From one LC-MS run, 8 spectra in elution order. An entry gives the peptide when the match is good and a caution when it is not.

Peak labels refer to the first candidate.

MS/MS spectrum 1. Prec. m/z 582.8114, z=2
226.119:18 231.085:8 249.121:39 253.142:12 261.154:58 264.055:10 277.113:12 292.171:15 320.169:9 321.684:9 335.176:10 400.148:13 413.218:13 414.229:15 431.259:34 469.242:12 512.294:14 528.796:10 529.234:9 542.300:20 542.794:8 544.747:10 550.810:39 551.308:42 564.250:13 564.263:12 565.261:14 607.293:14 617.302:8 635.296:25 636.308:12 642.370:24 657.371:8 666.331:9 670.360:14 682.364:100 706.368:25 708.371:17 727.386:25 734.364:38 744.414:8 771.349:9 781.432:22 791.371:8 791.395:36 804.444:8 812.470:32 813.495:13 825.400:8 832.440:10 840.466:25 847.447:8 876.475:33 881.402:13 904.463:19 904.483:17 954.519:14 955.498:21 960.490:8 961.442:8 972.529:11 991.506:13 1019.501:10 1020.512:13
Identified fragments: 261.15 [y2], 320.17 [b2], 414.23 [y4-17], 431.26 [y4], 550.81 [prec-64^2], 551.31 [prec-64^2+i], 564.26 [b4], 635.30 [b5], 670.36 [b6-64], 706.37 [a6], 727.39 [b7-64], 734.36 [b6], 791.40 [b7], 840.47 [b8-64], 876.48 [a8], 904.46 [b8], 991.51 [y9-17]
Ranked matches:
  RYPM(+15.99)AVGLNK 0.95
Molecular formula: C51H85N15O14S; Backbone bonds with an ion: 6 of 9; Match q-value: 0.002; Protein: Large ribosomal subunit protein eL36 (Rpl36, P47964); Termini: one end was not made by the enzyme

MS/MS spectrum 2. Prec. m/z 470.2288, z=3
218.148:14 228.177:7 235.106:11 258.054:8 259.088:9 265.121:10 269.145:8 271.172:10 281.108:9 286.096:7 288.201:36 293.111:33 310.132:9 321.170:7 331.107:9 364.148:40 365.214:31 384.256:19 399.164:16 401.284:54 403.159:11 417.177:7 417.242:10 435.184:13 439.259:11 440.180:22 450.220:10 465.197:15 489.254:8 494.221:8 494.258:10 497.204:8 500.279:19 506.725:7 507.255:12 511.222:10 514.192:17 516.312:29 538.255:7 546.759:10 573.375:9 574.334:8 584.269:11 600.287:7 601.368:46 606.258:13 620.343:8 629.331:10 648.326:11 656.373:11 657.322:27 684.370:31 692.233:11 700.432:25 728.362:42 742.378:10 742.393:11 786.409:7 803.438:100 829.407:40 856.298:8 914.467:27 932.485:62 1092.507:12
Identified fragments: 271.17 [y2-17], 288.20 [y2], 384.26 [y3-17], 401.28 [y3], 403.16 [internal FT(-18.01)GD], 417.18 [internal EFT(-18.01)G], 516.31 [y4], 538.26 [y9-17^2], 546.76 [y9^2], 606.26 [b5], 656.37 [y6], 786.41 [y7-17], 803.44 [y7], 914.47 [y8-18], 932.49 [y8], 1092.51 [y9]
Ranked matches:
  KTSC(+57.02)EFT(-18.01)GDILR 0.85
  another sequence or form 0.15
Molecular formula: C60H97N17O20S; Backbone bonds with an ion: 7 of 11; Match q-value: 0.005; Protein: V-type proton ATPase subunit B, brain isoform (Atp6v1b2, P62814)

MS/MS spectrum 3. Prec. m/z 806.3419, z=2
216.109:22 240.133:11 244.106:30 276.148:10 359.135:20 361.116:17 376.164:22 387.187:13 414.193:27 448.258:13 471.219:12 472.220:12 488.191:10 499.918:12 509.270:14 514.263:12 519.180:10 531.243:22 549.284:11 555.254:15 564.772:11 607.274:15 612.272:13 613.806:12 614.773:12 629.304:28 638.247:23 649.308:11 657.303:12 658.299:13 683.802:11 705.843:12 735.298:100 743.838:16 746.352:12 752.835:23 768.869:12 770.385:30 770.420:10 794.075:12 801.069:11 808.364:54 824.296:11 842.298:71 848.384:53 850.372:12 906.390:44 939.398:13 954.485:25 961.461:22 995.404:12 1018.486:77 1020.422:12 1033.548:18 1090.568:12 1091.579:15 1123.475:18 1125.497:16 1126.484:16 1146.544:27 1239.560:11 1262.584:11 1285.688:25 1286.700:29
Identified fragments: 216.11 [a2], 244.11 [b2], 359.14 [b3], 629.30 [a6], 657.30 [b6], 770.39 [b7], 824.30 [y7-18], 842.30 [y7], 1125.50 [y10]
Ranked matches:
  GWDQGLLGM(+31.99)C(+57.02)EGEK 0.30
  another sequence or form 0.70

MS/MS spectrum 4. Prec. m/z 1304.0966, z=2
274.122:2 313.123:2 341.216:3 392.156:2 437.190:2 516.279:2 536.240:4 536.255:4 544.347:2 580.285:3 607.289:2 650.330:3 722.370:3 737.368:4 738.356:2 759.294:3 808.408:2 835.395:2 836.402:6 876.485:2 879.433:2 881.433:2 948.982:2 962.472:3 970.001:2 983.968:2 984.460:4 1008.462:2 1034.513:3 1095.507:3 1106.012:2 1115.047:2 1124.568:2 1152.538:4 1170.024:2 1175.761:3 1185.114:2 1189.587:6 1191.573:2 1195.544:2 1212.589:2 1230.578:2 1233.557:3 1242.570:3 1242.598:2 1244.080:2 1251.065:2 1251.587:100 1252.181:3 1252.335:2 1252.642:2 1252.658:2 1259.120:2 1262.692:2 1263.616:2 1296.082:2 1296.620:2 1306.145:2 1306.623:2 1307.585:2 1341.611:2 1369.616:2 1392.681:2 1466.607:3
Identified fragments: 274.12 [b2], 437.19 [b3], 536.26 [b4], 607.29 [b5], 835.40 [b7], 1341.61 [a11], 1369.62 [b11]
Ranked matches:
  LC(+57.02)YVALDFEQ(+0.98)EM(+15.99)VTAAASSSLER 0.15
  LC(+57.02)YVALDFEQEM(+15.99)VTAAASSSLER at M+1 0.15
  another sequence or form 0.70

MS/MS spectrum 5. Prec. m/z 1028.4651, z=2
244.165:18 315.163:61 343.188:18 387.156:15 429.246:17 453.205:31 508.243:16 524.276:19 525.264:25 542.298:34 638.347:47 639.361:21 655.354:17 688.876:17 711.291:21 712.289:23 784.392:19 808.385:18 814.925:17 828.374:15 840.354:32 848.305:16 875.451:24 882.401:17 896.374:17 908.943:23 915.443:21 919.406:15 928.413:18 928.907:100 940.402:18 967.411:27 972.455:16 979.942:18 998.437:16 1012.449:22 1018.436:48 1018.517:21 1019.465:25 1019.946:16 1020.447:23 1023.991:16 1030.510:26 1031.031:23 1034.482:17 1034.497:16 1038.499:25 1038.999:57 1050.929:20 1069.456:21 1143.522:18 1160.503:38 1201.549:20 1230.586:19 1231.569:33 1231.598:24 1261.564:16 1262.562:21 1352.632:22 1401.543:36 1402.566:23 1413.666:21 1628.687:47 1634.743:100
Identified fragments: 315.16 [b3], 453.21 [y3], 524.28 [b5-18], 525.26 [b5-17], 542.30 [b5], 638.35 [b6-17], 711.29 [y5], 896.37 [y7], 919.41 [y15-18^2], 928.41 [y15^2], 967.41 [y8], 1019.47 [prec-18^2], 1019.95 [prec-17^2], 1020.45 [prec-17^2+i], 1143.52 [b10-17], 1401.54 [y11], 1628.69 [y13]
Ranked matches:
  TVNLNLW(+31.99)DTAGQEEYDR 0.85
  another sequence or form 0.15
Molecular formula: C87H130N24O34; Backbone bonds with an ion: 9 of 16; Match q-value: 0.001; Protein: Rho-related GTP-binding protein RhoG (Rhog, P84096)

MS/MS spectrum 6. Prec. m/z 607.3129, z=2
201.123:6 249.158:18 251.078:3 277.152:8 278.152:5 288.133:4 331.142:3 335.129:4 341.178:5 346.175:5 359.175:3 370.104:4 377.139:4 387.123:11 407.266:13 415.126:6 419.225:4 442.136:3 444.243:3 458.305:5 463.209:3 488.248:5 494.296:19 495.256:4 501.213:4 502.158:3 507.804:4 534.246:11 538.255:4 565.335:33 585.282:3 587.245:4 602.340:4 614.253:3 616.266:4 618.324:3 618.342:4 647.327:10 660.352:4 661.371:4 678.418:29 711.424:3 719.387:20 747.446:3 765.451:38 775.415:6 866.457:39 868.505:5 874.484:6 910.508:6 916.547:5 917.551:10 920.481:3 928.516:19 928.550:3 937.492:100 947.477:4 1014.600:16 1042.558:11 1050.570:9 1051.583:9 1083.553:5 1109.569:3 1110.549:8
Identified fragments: 407.27 [y3], 494.30 [y4], 565.34 [y5], 678.42 [y6], 747.45 [y7-18], 765.45 [y7], 910.51 [y8-18], 928.52 [y8], 1042.56 [y9]
Ranked matches:
  NGNYSLASFLK 0.99
Molecular formula: C55H84N14O17; Backbone bonds with an ion: 7 of 10; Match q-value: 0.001; Protein: Dedicator of cytokinesis protein 11 (Dock11, A2AF47)

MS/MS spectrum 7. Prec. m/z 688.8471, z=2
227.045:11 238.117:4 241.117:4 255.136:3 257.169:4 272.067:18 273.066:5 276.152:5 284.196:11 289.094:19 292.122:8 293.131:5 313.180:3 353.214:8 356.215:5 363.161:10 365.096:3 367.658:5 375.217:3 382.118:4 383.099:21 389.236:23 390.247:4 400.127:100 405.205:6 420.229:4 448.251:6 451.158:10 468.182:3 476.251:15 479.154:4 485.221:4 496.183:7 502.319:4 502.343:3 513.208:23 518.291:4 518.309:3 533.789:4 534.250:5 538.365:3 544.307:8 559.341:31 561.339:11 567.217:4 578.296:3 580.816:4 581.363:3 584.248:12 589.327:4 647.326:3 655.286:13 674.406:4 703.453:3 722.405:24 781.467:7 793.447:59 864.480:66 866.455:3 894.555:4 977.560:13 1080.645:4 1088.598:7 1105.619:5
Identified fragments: 272.07 [b2], 276.15 [y2], 284.20 [internal GIL], 356.22 [internal ILE], 363.16 [internal AAYG], 382.12 [b3-18], 383.10 [b3-17], 389.24 [y3], 400.13 [b3], 496.18 [b4-17], 502.32 [y4], 513.21 [b4], 544.31 [y10-18^2], 559.34 [y5], 567.22 [b5-17], 584.25 [b5], 655.29 [b6], 722.41 [y6], 793.45 [y7], 864.48 [y8], 977.56 [y9], 1088.60 [y10-17], 1105.62 [y10]
Ranked matches:
  C(+57.02)Q(-17.03)QLAAYGILEK 0.55
  C(+57.02)QQ(-17.03)LAAYGILEK 0.20
  another sequence or form 0.25

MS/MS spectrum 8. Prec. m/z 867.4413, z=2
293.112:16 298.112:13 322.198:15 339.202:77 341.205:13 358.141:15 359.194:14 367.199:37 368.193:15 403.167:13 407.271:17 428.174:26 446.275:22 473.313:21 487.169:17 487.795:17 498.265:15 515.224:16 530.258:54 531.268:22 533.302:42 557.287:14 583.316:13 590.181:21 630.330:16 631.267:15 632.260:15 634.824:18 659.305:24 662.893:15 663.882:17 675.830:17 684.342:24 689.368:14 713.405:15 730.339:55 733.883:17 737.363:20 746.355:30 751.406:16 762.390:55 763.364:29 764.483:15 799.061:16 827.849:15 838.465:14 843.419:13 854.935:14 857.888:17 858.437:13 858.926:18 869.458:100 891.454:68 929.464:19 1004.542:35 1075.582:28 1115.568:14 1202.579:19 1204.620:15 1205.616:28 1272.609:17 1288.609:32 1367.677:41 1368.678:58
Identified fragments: 293.11 [internal YE], 339.20 [a4], 367.20 [b4], 446.28 [y3], 530.26 [b5], 533.30 [y4], 630.33 [y5-18], 659.31 [b6], 675.83 [y11-17^2], 684.34 [y11^2], 730.34 [b7], 733.88 [y12^2], 762.39 [y13^2], 763.36 [y6], 843.42 [b8], 858.44 [prec-18^2], 858.93 [prec-17^2], 891.45 [y7], 1004.54 [y8], 1075.58 [y9], 1204.62 [y10], 1288.61 [b12], 1367.68 [y11], 1368.68 [y11+i]
Ranked matches:
  (-18.01)-EVGVYEALKDDSWLK 0.75
  another sequence or form 0.25

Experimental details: Sample species: Mus musculus. Conditions of this sample: material: spleen macrophages; health: beta-thalassemia; genotype: Hbbth3/+ (heterozygous beta1/beta2 globin deletion). Cleavage enzyme: trypsin. MS/MS acquired on timsTOF Pro 2.